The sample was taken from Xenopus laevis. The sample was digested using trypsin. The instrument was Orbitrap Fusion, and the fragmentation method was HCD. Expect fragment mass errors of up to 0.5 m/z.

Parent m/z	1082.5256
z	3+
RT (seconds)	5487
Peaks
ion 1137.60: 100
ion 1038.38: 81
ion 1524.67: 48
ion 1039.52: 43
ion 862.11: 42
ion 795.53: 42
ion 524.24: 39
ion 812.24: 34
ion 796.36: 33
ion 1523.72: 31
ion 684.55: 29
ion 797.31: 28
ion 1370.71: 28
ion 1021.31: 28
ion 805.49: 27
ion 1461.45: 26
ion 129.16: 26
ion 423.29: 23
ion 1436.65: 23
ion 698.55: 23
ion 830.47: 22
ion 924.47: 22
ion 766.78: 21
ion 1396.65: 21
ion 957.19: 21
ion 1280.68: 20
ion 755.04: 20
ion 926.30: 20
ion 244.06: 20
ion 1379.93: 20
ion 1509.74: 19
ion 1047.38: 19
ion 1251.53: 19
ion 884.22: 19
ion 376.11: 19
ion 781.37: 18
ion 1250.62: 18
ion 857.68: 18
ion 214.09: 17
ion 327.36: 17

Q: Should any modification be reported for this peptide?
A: Yes, it is modified: oxidation on M6.

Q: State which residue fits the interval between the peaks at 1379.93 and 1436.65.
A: A residue mass of 57.02, that of glycine (G), matches the observed gap of 56.72.

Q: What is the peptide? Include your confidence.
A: DGSYDM[Oxidation]QIQDKVLNVSGELVNEGDVTYIK
Probability: 0.99
Also possible: none found

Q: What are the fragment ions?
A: 423.29 y3, 524.24 y4, 795.53 y7, 924.47 y8, 1038.38 y9, 1137.60 y10, 1250.62 y11, 1379.93 y12, 1436.65 y13, 1523.72 y14, 926.30 b8, 1396.65 b12, 1509.74 b13, 862.11 b15++, 129.16 y1-H2O, 812.24 y15++ or b14++, 1039.52 y9 13C

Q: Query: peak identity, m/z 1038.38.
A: The signal at m/z 1038.38 corresponds to y9, namely the last 9 residues (NEGDVTYIK), charge 1+.

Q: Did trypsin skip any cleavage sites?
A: Cleavage did not occur after K11; the total is 1.

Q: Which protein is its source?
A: Methylcrotonoyl-CoA carboxylase subunit alpha, mitochondrial (mccc1.S, Q6GMB7), residues 565 to 593; it is shared, with other genes numbering 1.

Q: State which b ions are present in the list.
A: b8, b12, b13 and b15.